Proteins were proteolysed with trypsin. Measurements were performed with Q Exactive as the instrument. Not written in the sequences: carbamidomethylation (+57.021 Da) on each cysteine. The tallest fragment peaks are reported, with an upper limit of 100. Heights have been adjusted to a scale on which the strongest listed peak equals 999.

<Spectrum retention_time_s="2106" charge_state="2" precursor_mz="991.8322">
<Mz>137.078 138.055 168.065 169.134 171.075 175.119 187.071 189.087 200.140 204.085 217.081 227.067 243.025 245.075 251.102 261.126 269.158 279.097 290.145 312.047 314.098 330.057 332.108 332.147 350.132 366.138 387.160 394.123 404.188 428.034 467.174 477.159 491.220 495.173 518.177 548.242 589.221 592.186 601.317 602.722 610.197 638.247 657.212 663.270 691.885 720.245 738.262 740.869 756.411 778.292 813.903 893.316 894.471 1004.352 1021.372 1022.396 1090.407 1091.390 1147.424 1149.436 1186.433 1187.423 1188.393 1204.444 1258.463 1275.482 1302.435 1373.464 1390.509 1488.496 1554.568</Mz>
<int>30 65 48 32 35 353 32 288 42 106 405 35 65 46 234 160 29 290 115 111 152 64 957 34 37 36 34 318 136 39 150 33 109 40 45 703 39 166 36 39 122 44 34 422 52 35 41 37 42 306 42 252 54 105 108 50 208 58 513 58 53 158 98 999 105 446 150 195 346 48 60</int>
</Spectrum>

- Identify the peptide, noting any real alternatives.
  {"SEDYDAGGS[Phospho]QDDDGSNDR": "high, 99%"}

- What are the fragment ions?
  - y1, 175.119
- int DA, 187.071
- a2, 189.087
- b2, 217.081
- int ED-H2O, 227.067
- int ED, 245.075
- int DY-CO, 251.102
- int DY, 279.097
- y2, 290.145
- b3-H2O, 314.098
- b3, 332.108
- int YDA, 350.132
- y3-NH3, 387.160
- int DYD, 394.123
- y3, 404.188
- a4, 467.174
- b4-H2O, 477.159
- y4, 491.220
- b4, 495.173
- y5, 548.242
- b5-H2O, 592.186
- y12-H3PO4^2, 602.722
- b5, 610.197
- y13-H3PO4^2, 638.247
- y6, 663.270
- b7-H2O, 720.245
- b7, 738.262
- y7, 778.292
- y8, 893.316
- y9-NH3, 1004.352
- y9, 1021.372
- y10-H3PO4, 1090.407
- y11-H3PO4, 1147.424
- y10, 1188.393
- y12-H3PO4, 1204.444
- y13-H3PO4, 1275.482
- y12, 1302.435
- y13, 1373.464
- y14-H3PO4, 1390.509
- y14, 1488.496

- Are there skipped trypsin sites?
  None present.